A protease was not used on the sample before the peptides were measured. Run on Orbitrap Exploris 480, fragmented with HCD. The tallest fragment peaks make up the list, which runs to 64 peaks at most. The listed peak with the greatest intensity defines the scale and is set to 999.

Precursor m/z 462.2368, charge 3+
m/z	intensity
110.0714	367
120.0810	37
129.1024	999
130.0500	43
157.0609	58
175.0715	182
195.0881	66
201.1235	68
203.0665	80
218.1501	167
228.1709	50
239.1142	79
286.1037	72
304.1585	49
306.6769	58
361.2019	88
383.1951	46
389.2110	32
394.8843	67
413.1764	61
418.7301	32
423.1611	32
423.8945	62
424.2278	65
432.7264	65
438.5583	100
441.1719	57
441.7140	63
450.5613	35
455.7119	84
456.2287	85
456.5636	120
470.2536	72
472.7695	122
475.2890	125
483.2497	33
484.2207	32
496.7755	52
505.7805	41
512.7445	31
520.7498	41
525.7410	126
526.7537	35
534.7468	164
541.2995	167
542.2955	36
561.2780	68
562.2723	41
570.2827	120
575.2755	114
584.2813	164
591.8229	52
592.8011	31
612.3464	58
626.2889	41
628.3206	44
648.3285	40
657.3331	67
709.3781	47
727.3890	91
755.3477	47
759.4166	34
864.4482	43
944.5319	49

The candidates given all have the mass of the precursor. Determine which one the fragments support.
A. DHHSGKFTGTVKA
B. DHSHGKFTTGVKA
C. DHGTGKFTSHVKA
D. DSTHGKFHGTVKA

DSTHGKFHGTVKA, labeled D.

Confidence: very high, 99%
Fragment assignments: Imm-H (110.0714), Imm-F (120.0810), a2 (175.0715), int HG (195.0881), y2-NH3 (201.1235), b2 (203.0665), y2 (218.1501), int VK (228.1709), int TH (239.1142), b3-H2O (286.1037), y6++ (306.6769), y10+++ (361.2019), y11+++ (394.8843), a4 (413.1764), b4-H2O (423.1611), y12+++ (423.8945), int THGK (424.2278), b4 (441.1719), b8++ (455.7119), precursor-NH3+++ (456.5636), int HGKF (470.2536), y9++ (472.7695), y5 (475.2890), b9++ (484.2207), b10-H2O++ (525.7410), b10++ (534.7468), y10++ (541.2995), b11-H2O++ (575.2755), b11++ (584.2813), y11++ (591.8229), y6 (612.3464), b6 (626.2889), b12++ (648.3285), b7-H2O (755.3477), y7 (759.4166), y9 (944.5319)